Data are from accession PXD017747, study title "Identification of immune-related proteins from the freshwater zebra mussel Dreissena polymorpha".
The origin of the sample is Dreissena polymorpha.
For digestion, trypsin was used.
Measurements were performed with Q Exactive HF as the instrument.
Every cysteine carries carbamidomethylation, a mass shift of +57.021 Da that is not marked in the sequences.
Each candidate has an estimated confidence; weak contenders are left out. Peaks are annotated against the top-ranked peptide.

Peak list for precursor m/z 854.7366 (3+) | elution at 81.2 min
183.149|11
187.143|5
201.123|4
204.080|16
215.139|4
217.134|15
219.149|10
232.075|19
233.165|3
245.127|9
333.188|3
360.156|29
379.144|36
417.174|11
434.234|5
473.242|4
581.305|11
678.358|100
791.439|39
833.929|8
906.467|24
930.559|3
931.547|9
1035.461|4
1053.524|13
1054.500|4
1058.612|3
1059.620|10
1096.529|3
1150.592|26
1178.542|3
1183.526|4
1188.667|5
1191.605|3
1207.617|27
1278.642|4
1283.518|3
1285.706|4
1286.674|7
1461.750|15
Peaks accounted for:
mz,ion
333.188,y3
434.234,y4
581.305,y5
678.358,y6
791.439,y7
906.467,y8
1053.524,y9
1150.592,y10
1207.617,y11
1278.642,y12
232.075,b2
379.144,b3
1183.526,b10
204.080,a2
217.134,int(PF-CO)
245.127,int(PF)
360.156,int(PFD)
417.174,int(GPFD)
473.242,int(PFDL)
Leading candidate: CAFLKFGDDETAGPFDLPFTTGR
Match confidence: confident, 99%
Mods: only the fixed ones | Calculated monoisotopic mass: 2561.1897 Da | Precursor error: -0.7 ppm | Intensity explained: 76% | Backbone bonds with an ion: 13 of 22 | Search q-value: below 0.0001 | Protein: Uncharacterized protein (DPMN_109177, A0A9D4QLQ9) | Residues: 112-134 | Taxon: Dreissena polymorpha | Observed mass: 2561.188 Da | Residues whose order the peaks leave open: C1-A2, L4-E10, T21-R23